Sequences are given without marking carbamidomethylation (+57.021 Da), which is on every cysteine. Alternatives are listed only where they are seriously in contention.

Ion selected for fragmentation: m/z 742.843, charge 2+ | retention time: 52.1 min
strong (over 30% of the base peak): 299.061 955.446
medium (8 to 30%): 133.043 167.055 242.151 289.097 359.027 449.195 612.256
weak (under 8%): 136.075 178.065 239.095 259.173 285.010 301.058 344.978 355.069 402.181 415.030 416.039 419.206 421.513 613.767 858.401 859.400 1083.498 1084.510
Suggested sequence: AGLCQPFVYGGCR
Reliability: almost certain
Mods: only the fixed ones; Calculated mass: 1483.6700 Da; Matched intensity: 61%; Backbone bonds with an ion: 6 of 12; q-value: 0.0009; Observed mass: 1483.671 Da; Stretches of unproven order: A1-L3, F7-V8, G10-R13
Peak labels: y4 = 449.195, y5 = 612.256, y7 = 858.401, y8 = 955.446, y9 = 1083.498, b3 = 242.151, b4 = 402.181, y10-17^2 = 613.767, internal CQ = 289.097, imm. C(cam) = 133.043, imm. Y = 136.075, y7 M+1 = 859.400, y9 M+1 = 1084.510

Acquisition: Sample details: organism: Medusavirus; material: purified virus particles; extract: whole virion proteins, tryptic digest; genome: AP018495. Peptides were produced with trypsin as the protease. Spectrometer: Q Exactive Plus.